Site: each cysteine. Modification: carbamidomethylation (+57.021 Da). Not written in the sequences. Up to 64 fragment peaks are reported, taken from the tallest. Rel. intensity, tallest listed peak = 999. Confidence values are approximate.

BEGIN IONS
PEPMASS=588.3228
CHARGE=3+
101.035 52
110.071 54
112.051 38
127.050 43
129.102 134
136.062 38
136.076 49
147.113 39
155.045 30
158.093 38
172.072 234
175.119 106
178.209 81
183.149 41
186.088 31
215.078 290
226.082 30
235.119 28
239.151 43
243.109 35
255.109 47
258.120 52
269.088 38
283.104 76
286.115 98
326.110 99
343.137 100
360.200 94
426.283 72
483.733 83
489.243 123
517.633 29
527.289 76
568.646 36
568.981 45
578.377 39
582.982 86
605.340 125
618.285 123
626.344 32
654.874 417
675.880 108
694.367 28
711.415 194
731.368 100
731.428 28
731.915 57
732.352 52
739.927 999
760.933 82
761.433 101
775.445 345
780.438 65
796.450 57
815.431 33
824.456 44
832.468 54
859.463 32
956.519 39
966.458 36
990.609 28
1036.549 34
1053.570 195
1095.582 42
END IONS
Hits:
* (ac)-GNAGLVRPPKLEEGQR (confidence 0.99)
Mods: acetylation on the N-terminus
Precursor error: -1.1 ppm
Residues the ladder does not order: G14-Q15
Explained peaks:
- 158.09: y1-NH3
- 175.12: y1
- 186.09: a2
- 243.11: internal NAG
- 360.20: y3
- 426.28: internal GLVR
- 489.24: y4
- 527.29: y9 2+
- 605.34: y10 2+
- 618.29: y5
- 654.87: y11 2+
- 711.42: y12 2+
- 731.37: y6
- 739.93: y13 2+
- 775.45: y14 2+
- 832.47: y15 2+
- 859.46: y7
- 956.52: y8
- 1036.55: y9-NH3
- 1053.57: y9

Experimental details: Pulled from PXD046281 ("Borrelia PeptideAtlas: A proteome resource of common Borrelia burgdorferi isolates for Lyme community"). Species of origin: Borreliella burgdorferi. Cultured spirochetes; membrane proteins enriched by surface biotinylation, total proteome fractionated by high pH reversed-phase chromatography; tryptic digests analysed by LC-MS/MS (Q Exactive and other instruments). Recorded for this sample: run type: fraction series; strain: B31-5A4; extract: total proteome, high pH reversed-phase fractionation; fraction: fraction 2.